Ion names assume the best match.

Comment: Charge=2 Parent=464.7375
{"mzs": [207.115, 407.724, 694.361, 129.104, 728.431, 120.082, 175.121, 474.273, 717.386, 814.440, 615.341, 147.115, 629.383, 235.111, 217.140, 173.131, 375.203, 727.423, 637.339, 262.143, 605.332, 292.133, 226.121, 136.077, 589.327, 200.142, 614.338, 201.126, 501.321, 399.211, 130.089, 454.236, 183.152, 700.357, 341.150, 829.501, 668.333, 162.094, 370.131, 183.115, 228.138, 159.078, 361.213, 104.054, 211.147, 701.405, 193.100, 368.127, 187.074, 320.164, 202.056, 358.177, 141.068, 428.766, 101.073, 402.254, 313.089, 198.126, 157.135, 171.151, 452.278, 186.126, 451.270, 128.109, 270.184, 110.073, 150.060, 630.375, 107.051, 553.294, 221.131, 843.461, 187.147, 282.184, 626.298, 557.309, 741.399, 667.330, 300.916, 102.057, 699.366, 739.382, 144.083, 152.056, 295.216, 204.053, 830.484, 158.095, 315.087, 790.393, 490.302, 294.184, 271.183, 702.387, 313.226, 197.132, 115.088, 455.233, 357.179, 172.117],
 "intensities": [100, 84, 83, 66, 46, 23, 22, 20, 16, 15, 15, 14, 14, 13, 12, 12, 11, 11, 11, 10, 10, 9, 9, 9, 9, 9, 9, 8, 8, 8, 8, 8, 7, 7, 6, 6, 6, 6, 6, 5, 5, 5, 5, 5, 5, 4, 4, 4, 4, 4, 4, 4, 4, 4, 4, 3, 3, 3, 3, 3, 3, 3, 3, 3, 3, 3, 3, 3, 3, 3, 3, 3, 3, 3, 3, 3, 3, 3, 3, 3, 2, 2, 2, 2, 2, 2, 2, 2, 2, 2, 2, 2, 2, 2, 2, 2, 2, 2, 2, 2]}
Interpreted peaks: y1 +R 175.12; y3 +AE 375.20; y4 +V 474.27; y5 +Y 637.34; y6 +G 694.36; b2 +SF 235.11; b3 +G 292.13; y1-NH3 158.10; y3-NH3 358.18; a2 207.12; internal GYV 320.16; E immonium 102.06; F immonium 120.08; Y immonium 136.08
Candidate: SFGYVAER
Assignment confidence: 0.99
Mods: none
Elemental formula: C42H61N11O13
Calculated monoisotopic mass: 927.4450 Da
Precursor mass error: +16.6 ppm
Intensity explained: 34%
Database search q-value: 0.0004
Neutral mass: 927.460 Da
Probable co-eluting peptide: VTVQVQVR, charge 2, m/z 464.79; its peaks: b2 201.13; y3 402.25; y4 501.32; y5 629.38; y7 829.50

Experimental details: Sample conditions: material: bacterial cells; medium: meat simulation medium; time: exponential growth phase. Digest: trypsin. The mass spectrometer used was Q Exactive HF-X, with HCD as the fragmentation method.